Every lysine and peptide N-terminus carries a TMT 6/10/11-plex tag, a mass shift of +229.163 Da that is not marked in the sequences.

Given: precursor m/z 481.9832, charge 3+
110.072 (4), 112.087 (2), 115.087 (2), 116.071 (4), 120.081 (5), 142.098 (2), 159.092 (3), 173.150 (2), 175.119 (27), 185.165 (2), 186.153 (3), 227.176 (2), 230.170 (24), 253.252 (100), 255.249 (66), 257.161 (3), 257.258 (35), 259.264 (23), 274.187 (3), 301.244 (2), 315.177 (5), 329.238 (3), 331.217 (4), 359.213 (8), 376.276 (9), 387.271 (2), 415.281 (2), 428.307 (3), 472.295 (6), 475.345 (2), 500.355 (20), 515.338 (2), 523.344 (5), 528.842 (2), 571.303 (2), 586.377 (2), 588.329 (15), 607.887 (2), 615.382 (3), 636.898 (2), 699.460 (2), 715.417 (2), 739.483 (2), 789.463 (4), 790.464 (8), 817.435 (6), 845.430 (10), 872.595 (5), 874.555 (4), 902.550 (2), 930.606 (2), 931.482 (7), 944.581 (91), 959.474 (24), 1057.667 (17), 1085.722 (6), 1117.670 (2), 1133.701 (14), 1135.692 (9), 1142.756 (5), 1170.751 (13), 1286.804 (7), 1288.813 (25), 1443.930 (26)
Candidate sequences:
- EIKDILVR (prob. 0.99)
Modifications: only the fixed ones
Chemical formula: C60[13C]8H120N14[15N]2O17
Theoretical neutral mass: 1442.9226 Da
Error: +3.5 ppm
Bond coverage: 7 of 7
Observed mass: 1442.928 Da
Residues the ladder does not order: none
Labelled peaks:
175.119	y(1)
274.187	y(2)
387.271	y(3)
500.355	y(4)
615.382	y(5)
1085.722	y(7)
359.213	b(1)
472.295	b(2)
415.281	b(3)++
944.581	b(4)
1057.667	b(5)
1170.751	b(6)
257.161	y(2)-NH3
331.217	a(1)
1142.756	a(6)
1443.930	prec
586.377	int. IKD
699.460	int. IKDI
112.087	immonium R-NH3
230.170	tag ion

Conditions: The sample derives from Lathyrus oleraceus subsp. oleraceus. Recorded for this sample: material: seed protein isolate. The protease here was trypsin. Acquisition was done on Q Exactive.